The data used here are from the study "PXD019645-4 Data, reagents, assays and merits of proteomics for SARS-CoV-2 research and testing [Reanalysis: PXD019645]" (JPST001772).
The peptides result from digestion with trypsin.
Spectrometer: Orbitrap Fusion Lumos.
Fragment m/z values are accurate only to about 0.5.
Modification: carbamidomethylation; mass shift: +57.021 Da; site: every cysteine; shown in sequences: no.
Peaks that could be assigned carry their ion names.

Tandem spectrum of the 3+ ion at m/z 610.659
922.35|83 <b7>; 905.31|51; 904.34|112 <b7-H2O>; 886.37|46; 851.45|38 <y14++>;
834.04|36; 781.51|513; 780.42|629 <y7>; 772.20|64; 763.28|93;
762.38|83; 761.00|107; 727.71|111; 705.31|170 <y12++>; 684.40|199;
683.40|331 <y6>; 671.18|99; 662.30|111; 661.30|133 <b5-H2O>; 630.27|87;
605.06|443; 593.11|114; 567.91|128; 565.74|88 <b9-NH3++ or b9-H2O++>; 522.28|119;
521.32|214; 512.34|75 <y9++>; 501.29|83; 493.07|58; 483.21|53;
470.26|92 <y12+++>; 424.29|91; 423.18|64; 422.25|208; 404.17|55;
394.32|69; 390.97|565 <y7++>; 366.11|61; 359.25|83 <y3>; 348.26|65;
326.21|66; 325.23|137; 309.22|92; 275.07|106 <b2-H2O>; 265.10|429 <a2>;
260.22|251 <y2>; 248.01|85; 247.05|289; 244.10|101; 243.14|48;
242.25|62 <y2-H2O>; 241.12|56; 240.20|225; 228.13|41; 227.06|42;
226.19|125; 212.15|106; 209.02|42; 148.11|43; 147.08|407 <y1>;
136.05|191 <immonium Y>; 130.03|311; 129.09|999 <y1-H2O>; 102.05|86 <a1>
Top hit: EYEKEQDKPPNLVLK
Posterior probability: 0.99
Mods: none
Formula: C82H132N20O27
Share of listed intensity explained: 49%
Bond coverage: 9 of 14
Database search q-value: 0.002
Residues the ladder does not order: Y2-E3, K4-Q6, P10-L12